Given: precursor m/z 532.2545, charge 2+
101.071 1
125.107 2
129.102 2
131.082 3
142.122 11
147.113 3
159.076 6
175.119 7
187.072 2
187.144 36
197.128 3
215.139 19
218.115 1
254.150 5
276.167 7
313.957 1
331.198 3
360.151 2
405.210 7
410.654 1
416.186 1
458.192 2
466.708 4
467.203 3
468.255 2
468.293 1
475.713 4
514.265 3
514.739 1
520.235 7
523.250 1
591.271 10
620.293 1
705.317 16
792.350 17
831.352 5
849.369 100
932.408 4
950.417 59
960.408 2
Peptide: ITGSNADETR
Reliability: confident, 99%
Modified residues: none | Bond coverage: 9 of 9 | Residues whose order the peaks leave open: none
Ions assigned: internal TG-CO at 131.082, internal TG at 159.076, y1 at 175.119, internal AD at 187.072, a2 at 187.144, b2-H2O at 197.128, b2 at 215.139, b3-H2O at 254.150, y2 at 276.167, internal TGSN at 360.151, y3 at 405.210, y8-H2O²⁺ at 416.186, y9-H2O²⁺ at 466.708, y9-NH3²⁺ at 467.203, y9²⁺ at 475.713, y4 at 520.235, precursor-H2O²⁺ at 523.250, y5 at 591.271, y6 at 705.317, y7 at 792.350, y8-H2O at 831.352, y8 at 849.369, y9-H2O at 932.408, y9 at 950.417

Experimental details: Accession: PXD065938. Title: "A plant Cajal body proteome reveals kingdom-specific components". Source species: Nicotiana benthamiana. Recorded for this sample: material: leaf nuclear fractions and isolated Cajal bodies; extract: fluorescence-activated sorted nuclei and particles, crosslink reversed; method: label-free, Orbitrap Exploris 480, top20 HCD; pooled peak list. Protein digestion was performed with trypsin. Fragments with a clear isotope pattern were recalculated as singly charged ions.